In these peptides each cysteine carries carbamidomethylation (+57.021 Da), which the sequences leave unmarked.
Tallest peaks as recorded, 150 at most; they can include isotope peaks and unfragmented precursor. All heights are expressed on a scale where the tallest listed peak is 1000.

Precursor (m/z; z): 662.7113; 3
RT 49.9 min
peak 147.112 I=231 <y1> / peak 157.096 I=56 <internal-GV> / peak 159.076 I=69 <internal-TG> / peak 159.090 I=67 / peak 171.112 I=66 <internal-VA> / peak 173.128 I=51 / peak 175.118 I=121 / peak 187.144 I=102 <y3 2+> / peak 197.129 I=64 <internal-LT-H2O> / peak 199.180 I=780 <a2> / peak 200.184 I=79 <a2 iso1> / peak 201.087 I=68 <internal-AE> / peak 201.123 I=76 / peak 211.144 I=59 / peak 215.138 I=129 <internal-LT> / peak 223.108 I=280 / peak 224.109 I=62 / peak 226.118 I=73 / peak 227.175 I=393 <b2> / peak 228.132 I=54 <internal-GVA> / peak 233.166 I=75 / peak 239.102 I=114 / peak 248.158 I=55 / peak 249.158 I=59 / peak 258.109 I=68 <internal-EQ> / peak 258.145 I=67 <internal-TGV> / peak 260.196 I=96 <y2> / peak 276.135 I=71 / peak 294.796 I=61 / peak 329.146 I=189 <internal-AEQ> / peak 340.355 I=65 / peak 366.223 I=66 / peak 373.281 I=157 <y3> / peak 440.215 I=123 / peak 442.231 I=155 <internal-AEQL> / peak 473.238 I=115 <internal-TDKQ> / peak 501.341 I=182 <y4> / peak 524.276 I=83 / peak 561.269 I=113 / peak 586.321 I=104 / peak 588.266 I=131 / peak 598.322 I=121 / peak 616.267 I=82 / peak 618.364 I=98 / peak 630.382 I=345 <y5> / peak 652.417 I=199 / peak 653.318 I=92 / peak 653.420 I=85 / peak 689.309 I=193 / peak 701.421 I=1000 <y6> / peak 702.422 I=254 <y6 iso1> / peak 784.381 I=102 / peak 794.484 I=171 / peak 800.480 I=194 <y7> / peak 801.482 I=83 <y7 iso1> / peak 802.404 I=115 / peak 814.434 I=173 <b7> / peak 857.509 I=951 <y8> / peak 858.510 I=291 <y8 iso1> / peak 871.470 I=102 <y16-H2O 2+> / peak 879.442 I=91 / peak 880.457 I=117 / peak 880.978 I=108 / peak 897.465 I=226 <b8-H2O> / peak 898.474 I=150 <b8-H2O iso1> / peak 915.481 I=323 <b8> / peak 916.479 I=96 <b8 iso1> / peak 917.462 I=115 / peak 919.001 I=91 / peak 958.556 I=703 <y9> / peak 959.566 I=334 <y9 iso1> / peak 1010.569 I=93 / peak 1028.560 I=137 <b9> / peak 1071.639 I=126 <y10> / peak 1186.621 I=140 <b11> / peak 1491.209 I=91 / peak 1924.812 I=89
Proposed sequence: ILTDKQDTLTGVAEQLLK
Probability: 99%
Could also be: none close
Modified residues: none
Molecular formula: C87H152N22O30
Theoretical neutral mass: 1985.1045 Da
Error: +3.8 ppm
Bonds covered: 12 of 17
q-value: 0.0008
Protein match: ATP-dependent zinc metalloprotease FtsH (ftsH, E6MGL6)
Position in protein: 564-581
Observed mass: 1985.112 Da

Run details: The study covers Anaerostipes caccae and Pseudoramibacter alactolyticus. Conditions of this sample: material: cells; time: mid-exponential phase. The peptides come from proteins digested with trypsin. For these measurements the instrument was Q Exactive and fragmentation was done by HCD.